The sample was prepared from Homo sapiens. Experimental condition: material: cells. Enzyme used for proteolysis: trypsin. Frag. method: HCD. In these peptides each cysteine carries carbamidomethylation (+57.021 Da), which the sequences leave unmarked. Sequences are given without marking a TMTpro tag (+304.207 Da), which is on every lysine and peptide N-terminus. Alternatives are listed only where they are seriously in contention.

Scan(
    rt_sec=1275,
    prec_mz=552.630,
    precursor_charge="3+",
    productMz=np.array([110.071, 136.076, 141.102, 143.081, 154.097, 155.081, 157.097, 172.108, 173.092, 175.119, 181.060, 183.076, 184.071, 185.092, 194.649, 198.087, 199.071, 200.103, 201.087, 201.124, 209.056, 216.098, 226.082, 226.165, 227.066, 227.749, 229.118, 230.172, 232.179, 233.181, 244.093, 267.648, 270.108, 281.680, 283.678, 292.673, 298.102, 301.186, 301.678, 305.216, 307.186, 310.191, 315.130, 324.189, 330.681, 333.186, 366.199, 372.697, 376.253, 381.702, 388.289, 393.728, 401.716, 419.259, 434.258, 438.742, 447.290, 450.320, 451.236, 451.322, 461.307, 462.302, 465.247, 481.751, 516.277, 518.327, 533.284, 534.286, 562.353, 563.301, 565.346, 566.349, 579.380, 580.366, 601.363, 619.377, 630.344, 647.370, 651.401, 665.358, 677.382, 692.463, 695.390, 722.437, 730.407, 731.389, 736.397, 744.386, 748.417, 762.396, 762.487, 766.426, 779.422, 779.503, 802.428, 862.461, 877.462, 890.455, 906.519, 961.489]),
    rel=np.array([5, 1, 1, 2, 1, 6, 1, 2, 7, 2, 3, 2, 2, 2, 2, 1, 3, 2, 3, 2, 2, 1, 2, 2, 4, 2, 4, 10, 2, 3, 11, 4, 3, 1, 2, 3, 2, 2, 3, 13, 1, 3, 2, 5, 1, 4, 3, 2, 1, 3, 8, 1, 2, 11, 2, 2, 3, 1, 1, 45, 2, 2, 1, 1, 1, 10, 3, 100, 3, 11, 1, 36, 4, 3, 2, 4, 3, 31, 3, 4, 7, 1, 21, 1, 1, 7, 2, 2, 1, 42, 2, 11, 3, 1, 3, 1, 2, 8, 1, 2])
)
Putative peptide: NDLDQAEDK - 99%
Calculated mass: 1654.8659 Da
Share of listed intensity explained: 67%
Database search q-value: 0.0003
Protein match: Rab GTPase-activating protein 1-like, isoform 10 (RABGAP1L, B7ZAP0)
Location: 46-54
Residues the ladder does not order: none
Peak assignments: {"172.11": "int. QA-CO", "173.09": "int. AE-CO", "183.08": "int. AE-H2O", "200.10": "int. QA", "201.09": "int. AE", "201.12": "int. DL-CO", "216.10": "int. DQ-CO", "226.17": "y1 2+", "229.12": "int. DL", "244.09": "int. DQ", "283.68": "y2 2+", "305.22": "whole tag", "315.13": "int. DQA", "419.26": "b1", "438.74": "y5-H2O 2+", "451.32": "y1", "516.28": "b2-H2O", "534.29": "b2", "566.35": "y2", "619.38": "a3", "630.34": "b3-NH3", "647.37": "b3", "677.38": "y3-H2O", "695.39": "y3", "744.39": "b4-H2O", "748.42": "y4-H2O", "762.40": "b4", "766.43": "y4", "862.46": "a5", "877.46": "y5-NH3", "890.46": "b5", "961.49": "b6"}